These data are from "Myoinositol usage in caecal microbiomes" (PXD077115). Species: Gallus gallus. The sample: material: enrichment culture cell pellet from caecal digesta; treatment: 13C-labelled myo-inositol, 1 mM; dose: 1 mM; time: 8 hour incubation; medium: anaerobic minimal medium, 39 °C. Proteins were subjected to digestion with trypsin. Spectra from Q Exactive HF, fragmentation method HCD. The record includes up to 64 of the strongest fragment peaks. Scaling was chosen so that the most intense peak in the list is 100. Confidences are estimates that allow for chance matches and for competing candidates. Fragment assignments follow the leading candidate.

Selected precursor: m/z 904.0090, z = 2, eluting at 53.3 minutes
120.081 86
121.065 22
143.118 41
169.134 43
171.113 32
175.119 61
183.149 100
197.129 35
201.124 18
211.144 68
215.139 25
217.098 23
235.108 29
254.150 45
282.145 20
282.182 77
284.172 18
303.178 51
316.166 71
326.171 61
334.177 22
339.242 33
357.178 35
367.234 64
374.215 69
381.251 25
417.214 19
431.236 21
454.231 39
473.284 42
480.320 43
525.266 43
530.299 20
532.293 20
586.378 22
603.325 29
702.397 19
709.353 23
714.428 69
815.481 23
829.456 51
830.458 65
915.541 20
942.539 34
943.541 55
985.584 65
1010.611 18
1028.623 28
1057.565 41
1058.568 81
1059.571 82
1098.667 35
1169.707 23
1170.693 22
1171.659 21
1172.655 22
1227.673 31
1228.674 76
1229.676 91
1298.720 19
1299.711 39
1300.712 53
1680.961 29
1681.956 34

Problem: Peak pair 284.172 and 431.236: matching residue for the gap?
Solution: The interval measures 147.064 and matches phenylalanine (F), residue mass 147.068.

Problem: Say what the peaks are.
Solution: y2+ = 284.172 | y3+ = 431.236 | y4+ = 532.293 | y5+ = 603.325 | y6+ = 702.397 | y7+ = 815.481 | y9+ = 985.584 | y10+ = 1098.667 | y11+ = 1169.707 | b3+ = 282.145 | b7+ = 709.353 | a3+ = 254.150 | F immonium = 120.081

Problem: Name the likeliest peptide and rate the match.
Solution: [Acetyl]-AAPLDQAIGLLVATFHK - 0.99
Looks chimeric with: FSVLTPVGLLPIAVAGIDIDQLVAGAR (3+), giving y1+ = 175.119 | b2+ = 235.108 | y3+ = 303.178 | b3+ = 334.177 | y4+ = 374.215 | y5+ = 473.284 | y7+ = 714.428 | y8+ = 829.456 | y9+ = 942.539 | y10+ = 1057.565 | y12+ = 1227.673